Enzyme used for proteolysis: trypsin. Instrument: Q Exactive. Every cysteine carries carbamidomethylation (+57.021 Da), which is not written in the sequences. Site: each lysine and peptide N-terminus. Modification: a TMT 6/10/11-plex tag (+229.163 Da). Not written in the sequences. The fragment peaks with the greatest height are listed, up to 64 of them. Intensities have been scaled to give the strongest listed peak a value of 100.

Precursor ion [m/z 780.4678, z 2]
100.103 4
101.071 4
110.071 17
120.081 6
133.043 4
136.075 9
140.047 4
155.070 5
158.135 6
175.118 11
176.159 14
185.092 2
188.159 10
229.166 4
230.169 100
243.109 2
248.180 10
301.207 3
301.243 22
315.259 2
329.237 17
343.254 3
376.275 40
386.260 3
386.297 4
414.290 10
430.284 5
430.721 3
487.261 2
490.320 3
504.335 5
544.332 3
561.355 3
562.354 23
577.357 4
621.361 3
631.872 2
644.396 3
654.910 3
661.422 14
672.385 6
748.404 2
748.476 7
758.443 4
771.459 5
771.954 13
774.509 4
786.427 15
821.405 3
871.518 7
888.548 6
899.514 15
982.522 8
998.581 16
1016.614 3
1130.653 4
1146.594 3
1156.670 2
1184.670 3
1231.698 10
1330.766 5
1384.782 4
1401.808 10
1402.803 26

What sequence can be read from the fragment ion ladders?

The precursor's neutral mass is 1558.921 Da, given m/z 780.4678 and charge 2+.

y ladder from the C-terminus, baseline water + proton = 19.018:
y1 376.275: +357.257 = K(+229.16)
y2 562.354: +186.079 = W
y3 661.422: +99.068 = V
y4 774.509: +113.087 = L/I
y5 888.548: +114.039 = N
y6 1016.614: +128.066 = Q
y7 1130.653: +114.039 = N
y8 1231.698: +101.045 = T
From the final y ion to the whole peptide (MH+): 328.23 = V with the terminal +229.16

Start at 1.007 (a proton) and follow the b series from the N-terminus:
b1 329.237: +328.230 = V with the terminal +229.16
b2 430.284: +101.047 = T
b3 544.332: +114.048 = N
b4 672.385: +128.053 = Q
b5 786.427: +114.042 = N
b6 899.514: +113.087 = L/I
b7 998.581: +99.067 = V
b8 1184.670: +186.089 = W
How far from the last b ion to MH+ minus water? 357.25 = K(+229.16)

Answer: the peptide is VTNQNIVWK, with calculated mass 1558.924 Da. Note that the steps do not separate L from I.

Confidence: 0.99
Identified fragments:
101.07  imm(Q)
230.17  tag ion
243.11  int(NQ)
301.24  a1
329.24  b1
376.28  y1
430.28  b2
544.33  b3
562.35  y2
644.40  y3-NH3
661.42  y3
672.39  b4
771.46  prec-H2O 2+
771.95  prec-NH3 2+
774.51  y4
786.43  b5
871.52  y5-NH3
888.55  y5
899.51  b6
998.58  b7
1016.61  y6
1130.65  y7
1156.67  a8
1184.67  b8
1231.70  y8